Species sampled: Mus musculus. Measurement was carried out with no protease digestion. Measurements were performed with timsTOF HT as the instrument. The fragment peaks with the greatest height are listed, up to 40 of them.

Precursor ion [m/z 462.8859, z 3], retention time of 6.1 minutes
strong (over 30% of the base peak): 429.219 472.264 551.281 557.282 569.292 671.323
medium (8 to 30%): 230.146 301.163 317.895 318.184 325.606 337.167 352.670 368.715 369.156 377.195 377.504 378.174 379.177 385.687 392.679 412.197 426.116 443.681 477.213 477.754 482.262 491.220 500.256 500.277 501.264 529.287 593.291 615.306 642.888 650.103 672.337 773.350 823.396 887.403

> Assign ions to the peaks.
b4 = 429.22; y5 = 569.29; y5-H2O = 551.28; b8 = 671.32; a5 = 472.26; b6 = 557.28; b3 = 301.16; a6 = 529.29; y9 = 887.40; y9-CH4SO = 823.40; y4 = 482.26; y7 = 773.35; y7-H2O²⁺ = 378.17; y2-H2O = 230.15; b4-NH3 = 412.20; b5 = 500.26

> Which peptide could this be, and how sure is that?
RGSQAGGGM(+15.99)SSFKT
Conf.: 0.99
Could also be: -

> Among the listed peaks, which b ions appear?
b3, b4, b5, b6 and b8.

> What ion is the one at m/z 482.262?
The peak at m/z 482.262 comes from y4, that is, the last 4 residues (SFKT), charge 1+.

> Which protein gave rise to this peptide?
Seminal vesicle secretory protein 5 (Svs5, P30933), residues 101 to 114.

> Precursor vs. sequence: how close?
The error is +0.1 ppm, given a calculated m/z of 462.8859.